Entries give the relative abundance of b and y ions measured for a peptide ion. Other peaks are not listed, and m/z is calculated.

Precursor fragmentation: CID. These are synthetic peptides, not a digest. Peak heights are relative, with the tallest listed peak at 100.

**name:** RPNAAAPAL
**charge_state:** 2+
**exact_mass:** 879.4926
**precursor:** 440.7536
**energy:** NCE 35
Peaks
132.102 | 3 (y1)
203.139 | 1 (y2)
220.124 | 1 (b4²⁺)
254.161 | 5 (b2)
255.643 | 1 (b5²⁺)
291.161 | 2 (b6²⁺)
300.192 | 80 (y3)
339.688 | 28 (b7²⁺)
368.204 | 1 (b3)
371.229 | 8 (y4)
375.206 | 27 (b8²⁺)
439.241 | 1 (b4)
442.266 | 1 (y5)
510.278 | 8 (b5)
513.303 | 1 (y6)
581.315 | 100 (b6)
627.346 | 3 (y7)
678.368 | 1 (b7)
724.399 | 1 (y8)
749.405 | 29 (b8)

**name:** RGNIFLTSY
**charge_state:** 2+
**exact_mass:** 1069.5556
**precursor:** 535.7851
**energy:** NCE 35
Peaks
182.081 | 34 (y1)
214.130 | 1 (b2)
269.113 | 65 (y2)
328.173 | 1 (b3)
351.208 | 3 (b6²⁺)
370.161 | 41 (y3)
401.732 | 9 (b7²⁺)
441.257 | 23 (b4)
445.248 | 14 (b8²⁺)
483.245 | 20 (y4)
588.325 | 19 (b5)
630.313 | 19 (y5)
701.409 | 79 (b6)
743.397 | 1 (y6)
802.457 | 100 (b7)
857.440 | 1 (y7)
889.489 | 65 (b8)

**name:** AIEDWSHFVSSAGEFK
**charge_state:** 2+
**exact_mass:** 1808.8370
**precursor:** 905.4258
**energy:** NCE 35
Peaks
294.181 | 20 (y2)
314.171 | 1 (b3)
423.224 | 4 (y3)
429.198 | 10 (b4)
480.245 | 18 (y4)
486.245 | 4 (y9²⁺)
493.722 | 2 (b8²⁺)
543.256 | 1 (b9²⁺)
551.282 | 15 (y5)
554.775 | 15 (y10²⁺)
598.291 | 5 (y11²⁺)
615.277 | 13 (b5)
630.288 | 5 (b11²⁺)
638.314 | 27 (y6)
691.330 | 31 (y12²⁺)
694.318 | 10 (b13²⁺)
702.309 | 9 (b6)
725.346 | 91 (y7)
748.844 | 52 (y13²⁺)
758.839 | 12 (b14²⁺)
813.365 | 45 (y14²⁺)
824.415 | 74 (y8)
832.373 | 8 (b15²⁺)
839.368 | 38 (b7)
869.907 | 24 (y15²⁺)
971.483 | 100 (y9)
986.437 | 55 (b8)
1085.505 | 77 (b9)
1108.542 | 80 (y10)
1172.537 | 20 (b10)
1195.574 | 97 (y11)
1259.569 | 7 (b11)
1330.606 | 14 (b12)
1381.654 | 23 (y12)
1387.628 | 8 (b13)
1496.680 | 10 (y13)
1516.670 | 53 (b14)
1625.723 | 9 (y14)
1663.739 | 20 (b15)

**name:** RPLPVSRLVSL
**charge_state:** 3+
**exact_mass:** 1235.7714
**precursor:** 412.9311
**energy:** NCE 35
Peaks
132.102 | 3 (y1)
184.126 | 1 (b3²⁺)
219.134 | 24 (y2)
232.653 | 4 (b4²⁺)
254.161 | 5 (b2)
282.187 | 3 (b5²⁺)
294.197 | 1 (y5²⁺)
318.202 | 1 (y3)
325.703 | 1 (b6²⁺)
337.713 | 1 (y6²⁺)
367.245 | 3 (b3)
387.248 | 1 (y7²⁺)
403.753 | 7 (b7²⁺)
431.286 | 1 (y4)
435.774 | 1 (y8²⁺)
460.295 | 3 (b8²⁺)
464.298 | 1 (b4)
492.316 | 8 (y9²⁺)
509.830 | 100 (b9²⁺)
553.346 | 39 (b10²⁺)
563.366 | 1 (b5)
587.388 | 1 (y5)
650.398 | 1 (b6)
674.420 | 4 (y6)
773.488 | 1 (y7)
806.500 | 1 (b7)
870.541 | 1 (y8)

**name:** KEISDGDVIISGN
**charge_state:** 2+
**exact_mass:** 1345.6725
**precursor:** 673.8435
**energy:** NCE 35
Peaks
190.082 | 1 (y2)
258.145 | 4 (b2)
277.114 | 35 (y3)
371.229 | 10 (b3)
373.172 | 4 (b7²⁺)
390.198 | 32 (y4)
458.261 | 6 (b4)
479.248 | 2 (b9²⁺)
503.282 | 27 (y5)
535.790 | 9 (b10²⁺)
573.288 | 11 (b5)
579.306 | 10 (b11²⁺)
602.351 | 7 (y6)
607.817 | 23 (b12²⁺)
630.309 | 3 (b6)
717.378 | 1 (y7)
745.336 | 7 (b7)
774.399 | 7 (y8)
844.405 | 42 (b8)
889.426 | 4 (y9)
957.489 | 80 (b9)
976.458 | 15 (y10)
1070.573 | 100 (b10)
1089.542 | 4 (y11)
1157.605 | 18 (b11)
1214.626 | 11 (b12)
1218.585 | 1 (y12)

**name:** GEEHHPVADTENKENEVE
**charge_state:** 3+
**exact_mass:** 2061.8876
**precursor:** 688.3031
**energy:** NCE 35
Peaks
227.090 | 1 (b4²⁺)
247.129 | 3 (y2)
295.620 | 1 (b5²⁺)
316.114 | 1 (b3)
344.146 | 1 (b6²⁺)
374.180 | 1 (y6²⁺)
376.171 | 1 (y3)
393.680 | 4 (b7²⁺)
429.199 | 4 (b8²⁺)
431.201 | 1 (y7²⁺)
453.173 | 1 (b4)
486.712 | 11 (b9²⁺)
490.214 | 1 (y4)
495.722 | 1 (y8²⁺)
537.236 | 5 (b10²⁺)
546.246 | 1 (y9²⁺)
590.232 | 5 (b5)
601.757 | 7 (b11²⁺)
619.257 | 1 (y5)
639.278 | 2 (y11²⁺)
658.779 | 3 (b12²⁺)
722.826 | 2 (b13²⁺)
737.339 | 2 (y13²⁺)
747.352 | 1 (y6)
786.353 | 2 (b7)
787.348 | 6 (b14²⁺)
805.868 | 1 (y14²⁺)
844.369 | 7 (b15²⁺)
857.390 | 2 (b8)
861.395 | 5 (y7)
874.398 | 1 (y15²⁺)
908.890 | 95 (b16²⁺)
938.919 | 1 (y16²⁺)
958.424 | 100 (b17²⁺)
972.417 | 3 (b9)
990.437 | 2 (y8)
1003.440 | 1 (y17²⁺)
1073.465 | 1 (b10)
1091.485 | 2 (y9)
1202.507 | 1 (b11)
1206.512 | 1 (y10)
1277.549 | 1 (y11)
1316.550 | 1 (b12)
1444.645 | 1 (b13)
1473.670 | 1 (y13)

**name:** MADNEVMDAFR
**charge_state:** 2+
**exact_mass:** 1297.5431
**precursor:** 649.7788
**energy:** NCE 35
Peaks
203.085 | 6 (b2)
318.112 | 7 (b3)
320.150 | 1 (y5²⁺)
322.187 | 18 (y2)
393.224 | 28 (y3)
432.155 | 6 (b4)
434.205 | 1 (y7²⁺)
508.251 | 44 (y4)
548.740 | 5 (y9²⁺)
561.197 | 32 (b5)
584.259 | 9 (y10²⁺)
639.292 | 100 (y5)
660.266 | 13 (b6)
738.360 | 89 (y6)
791.306 | 11 (b7)
867.403 | 21 (y7)
906.333 | 12 (b8)
977.370 | 10 (b9)
981.446 | 24 (y8)
1096.473 | 38 (y9)
1124.439 | 9 (b10)
1167.510 | 8 (y10)

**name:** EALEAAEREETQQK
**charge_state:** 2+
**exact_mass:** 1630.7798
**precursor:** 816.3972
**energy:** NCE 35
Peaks
275.171 | 8 (y2)
314.171 | 11 (b3)
403.230 | 4 (y3)
435.719 | 1 (b8²⁺)
443.214 | 6 (b4)
459.736 | 2 (y7²⁺)
504.278 | 54 (y4)
514.251 | 5 (b5)
524.257 | 2 (y8²⁺)
559.775 | 2 (y9²⁺)
564.762 | 4 (b10²⁺)
585.288 | 6 (b6)
595.294 | 48 (y10²⁺)
615.286 | 10 (b11²⁺)
633.320 | 23 (y5)
659.815 | 20 (y11²⁺)
679.315 | 6 (b12²⁺)
714.330 | 7 (b7)
716.357 | 37 (y12²⁺)
743.344 | 14 (b13²⁺)
751.876 | 49 (y13²⁺)
762.363 | 16 (y6)
870.432 | 20 (b8)
918.464 | 49 (y7)
999.474 | 38 (b9)
1047.506 | 23 (y8)
1118.544 | 37 (y9)
1128.517 | 100 (b10)
1189.581 | 34 (y10)
1229.564 | 45 (b11)
1318.623 | 14 (y11)
1357.623 | 62 (b12)
1431.707 | 2 (y12)
1485.682 | 37 (b13)
1502.745 | 1 (y13)

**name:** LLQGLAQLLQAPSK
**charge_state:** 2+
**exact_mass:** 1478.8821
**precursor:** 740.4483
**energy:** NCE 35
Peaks
227.175 | 2 (b2)
234.145 | 3 (y2)
331.198 | 52 (y3)
355.234 | 7 (b3)
402.235 | 75 (y4)
412.255 | 3 (b4)
478.282 | 1 (y9²⁺)
525.340 | 16 (b5)
530.293 | 44 (y5)
534.824 | 1 (y10²⁺)
563.335 | 1 (y11²⁺)
596.377 | 17 (b6)
627.364 | 100 (y12²⁺)
643.377 | 45 (y6)
683.906 | 14 (y13²⁺)
724.435 | 19 (b7)
756.461 | 26 (y7)
837.519 | 37 (b8)
884.520 | 48 (y8)
950.603 | 44 (b9)
955.557 | 71 (y9)
1068.641 | 8 (y10)
1078.662 | 91 (b10)
1125.663 | 42 (y11)
1149.699 | 81 (b11)
1246.752 | 2 (b12)
1253.721 | 8 (y12)
1333.784 | 7 (b13)
1366.805 | 1 (y13)

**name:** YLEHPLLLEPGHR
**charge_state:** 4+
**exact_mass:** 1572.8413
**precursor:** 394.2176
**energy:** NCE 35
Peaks
156.593 | 1 (y2²⁺)
175.119 | 4 (y1)
185.103 | 1 (y3²⁺)
199.103 | 3 (y5³⁺)
233.630 | 74 (y4²⁺)
272.132 | 2 (b4²⁺)
274.492 | 1 (y7³⁺)
277.155 | 16 (b2)
298.151 | 1 (y5²⁺)
312.178 | 5 (y2)
312.187 | 5 (y8³⁺)
320.658 | 1 (b5²⁺)
344.538 | 50 (y9³⁺)
354.693 | 5 (y6²⁺)
369.199 | 12 (y3)
377.200 | 6 (b6²⁺)
406.197 | 1 (b3)
411.235 | 6 (y7²⁺)
433.742 | 100 (b7²⁺)
466.252 | 52 (y4)
467.250 | 14 (b12³⁺)
467.777 | 14 (y8²⁺)
470.933 | 40 (y12³⁺)
490.284 | 17 (b8²⁺)
516.303 | 15 (y9²⁺)
543.256 | 11 (b4)
554.805 | 19 (b9²⁺)
584.833 | 3 (y10²⁺)
595.295 | 4 (y5)
603.332 | 2 (b10²⁺)
640.309 | 2 (b5)
649.354 | 2 (y11²⁺)
700.372 | 1 (b12²⁺)
705.896 | 1 (y12²⁺)
708.379 | 1 (y6)
753.393 | 1 (b6)
821.463 | 1 (y7)
866.477 | 4 (b7)
934.547 | 1 (y8)
979.561 | 2 (b8)
1108.604 | 1 (b9)

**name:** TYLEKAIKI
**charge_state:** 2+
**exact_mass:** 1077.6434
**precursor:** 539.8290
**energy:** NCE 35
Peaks
260.197 | 26 (y2)
265.118 | 47 (b2)
286.710 | 4 (y5²⁺)
318.174 | 1 (b5²⁺)
351.231 | 10 (y6²⁺)
373.281 | 5 (y3)
378.202 | 14 (b3)
410.234 | 13 (b7²⁺)
444.318 | 17 (y4)
474.282 | 100 (b8²⁺)
489.305 | 30 (y8²⁺)
507.245 | 25 (b4)
572.413 | 23 (y5)
635.340 | 6 (b5)
701.456 | 41 (y6)
706.377 | 18 (b6)
814.540 | 97 (y7)
819.461 | 76 (b7)
947.556 | 14 (b8)
977.603 | 1 (y8)

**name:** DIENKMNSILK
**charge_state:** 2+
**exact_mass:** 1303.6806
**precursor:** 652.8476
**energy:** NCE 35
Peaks
229.118 | 9 (b2)
260.197 | 15 (y2)
358.161 | 5 (b3)
366.173 | 1 (b6²⁺)
373.281 | 3 (y3)
417.249 | 3 (y7²⁺)
423.195 | 1 (b7²⁺)
460.313 | 11 (y4)
466.711 | 4 (b8²⁺)
472.204 | 5 (b4)
474.271 | 42 (y8²⁺)
523.253 | 2 (b9²⁺)
538.792 | 39 (y9²⁺)
574.356 | 24 (y5)
579.795 | 3 (b10²⁺)
595.334 | 100 (y10²⁺)
600.299 | 11 (b5)
705.396 | 71 (y6)
731.339 | 10 (b6)
833.491 | 27 (y7)
845.382 | 6 (b7)
932.414 | 8 (b8)
947.534 | 40 (y8)
1045.498 | 17 (b9)
1076.577 | 30 (y9)
1158.582 | 17 (b10)

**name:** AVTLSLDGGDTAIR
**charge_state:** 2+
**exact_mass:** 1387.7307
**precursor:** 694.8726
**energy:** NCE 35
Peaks
272.160 | 5 (b3)
288.203 | 6 (y2)
345.182 | 1 (y7²⁺)
359.240 | 5 (y3)
385.245 | 5 (b4)
459.238 | 3 (y9²⁺)
460.288 | 14 (y4)
472.277 | 11 (b5)
502.754 | 3 (y10²⁺)
559.296 | 6 (y11²⁺)
575.315 | 12 (y5)
585.361 | 15 (b6)
609.820 | 33 (y12²⁺)
632.336 | 48 (y6)
659.354 | 4 (y13²⁺)
689.358 | 13 (y7)
700.388 | 1 (b7)
757.409 | 22 (b8)
804.385 | 100 (y8)
814.430 | 4 (b9)
917.469 | 34 (y9)
929.457 | 7 (b10)
1004.501 | 40 (y10)
1030.505 | 4 (b11)
1101.542 | 5 (b12)
1117.585 | 7 (y11)
1214.626 | 7 (b13)
1218.632 | 4 (y12)